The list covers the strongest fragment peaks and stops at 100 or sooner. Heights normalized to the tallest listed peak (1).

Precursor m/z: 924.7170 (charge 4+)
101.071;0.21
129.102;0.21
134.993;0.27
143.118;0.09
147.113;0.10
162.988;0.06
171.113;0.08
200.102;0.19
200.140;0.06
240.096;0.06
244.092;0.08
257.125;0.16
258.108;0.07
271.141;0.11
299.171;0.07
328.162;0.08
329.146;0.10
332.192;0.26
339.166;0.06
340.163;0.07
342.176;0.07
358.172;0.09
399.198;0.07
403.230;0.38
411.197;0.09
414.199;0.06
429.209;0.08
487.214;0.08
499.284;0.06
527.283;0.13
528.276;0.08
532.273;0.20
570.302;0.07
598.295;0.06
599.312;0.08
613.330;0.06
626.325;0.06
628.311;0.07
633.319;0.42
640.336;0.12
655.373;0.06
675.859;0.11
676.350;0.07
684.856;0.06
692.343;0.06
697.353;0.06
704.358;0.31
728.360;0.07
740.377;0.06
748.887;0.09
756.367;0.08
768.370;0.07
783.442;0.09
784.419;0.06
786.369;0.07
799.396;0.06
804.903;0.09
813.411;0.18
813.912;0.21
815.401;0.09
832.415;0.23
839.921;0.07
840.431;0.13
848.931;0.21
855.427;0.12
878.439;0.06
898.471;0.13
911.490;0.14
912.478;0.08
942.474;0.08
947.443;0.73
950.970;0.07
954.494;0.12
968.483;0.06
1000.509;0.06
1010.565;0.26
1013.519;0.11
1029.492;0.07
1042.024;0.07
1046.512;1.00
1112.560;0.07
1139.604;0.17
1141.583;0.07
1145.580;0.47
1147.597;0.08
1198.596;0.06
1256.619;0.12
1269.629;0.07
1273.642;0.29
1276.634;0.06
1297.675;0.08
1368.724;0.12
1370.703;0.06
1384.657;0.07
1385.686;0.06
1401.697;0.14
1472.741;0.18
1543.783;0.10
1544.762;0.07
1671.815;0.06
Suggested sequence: GLQDLKQQVEGTAQEAVSAAGAAAQQVVDQATEAGQK 99%
Mods: none; Calculated monoisotopic mass: 3694.8398 Da; Mass error: -0.3 ppm; Intensity explained: 78%; Bond coverage: 30 of 36; Organism: Homo sapiens
Explained peaks: 101.071 imm Q, 129.102 y1-H2O, 143.118 a2, 147.113 y1, 171.113 b2, 200.102 int(AQ), 240.096 int(QE-H2O), 244.092 int(QD), 257.125 int(QQ), 258.108 int(QE), 271.141 int(AAQ), 299.171 b3, 328.162 int(AQQ), 329.146 int(AQE), 332.192 y3, 342.176 int(AAAQ), 358.172 int(GTAQ), 399.198 int(AAQQ), 403.230 y4, 414.199 b4, 499.284 a5, 527.283 b5, 532.273 y5, 570.302 b10²⁺, 628.311 y12-H2O²⁺, 633.319 y6, 640.336 b12-H2O²⁺, 655.373 b6, 675.859 b13-H2O²⁺, 676.350 b13-NH3²⁺, 684.856 b13²⁺, 692.343 y13-H2O²⁺, 704.358 y7, 728.360 y14-NH3²⁺, 740.377 b14-NH3²⁺, 748.887 b14²⁺, 783.442 b7, 799.396 y16-NH3²⁺, 804.903 b15-NH3²⁺, 813.411 b15²⁺, 813.912 b15²⁺ isotope, 832.415 y8, 839.921 b16-H2O²⁺, 848.931 b16²⁺, 898.471 b17²⁺, 911.490 b8, 947.443 y9, 950.970 y20²⁺, 968.483 b19-H2O²⁺, 1000.509 y21²⁺, 1010.565 b9, 1029.492 y10-NH3, 1046.512 y10, 1112.560 b23²⁺, 1139.604 b10, 1145.580 y11, 1256.619 y12-NH3, 1273.642 y12, 1297.675 b12, 1368.724 b13, 1384.657 y13-NH3, 1401.697 y13, 1472.741 y14, 1543.783 y15, 1671.815 y17

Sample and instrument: The specimen is from Homo sapiens. Sample conditions: run type: fraction series; material: ureter tissue; clinical group: healthy; extract: whole tissue protein extract, OFFGel isoelectric focusing prefractionation, tryptic digest; method: Q Exactive, 120 min reversed-phase gradient, DDA; fraction: OFFGel fraction 2. Proteins were subjected to digestion with trypsin. Ion dissociation was performed by HCD.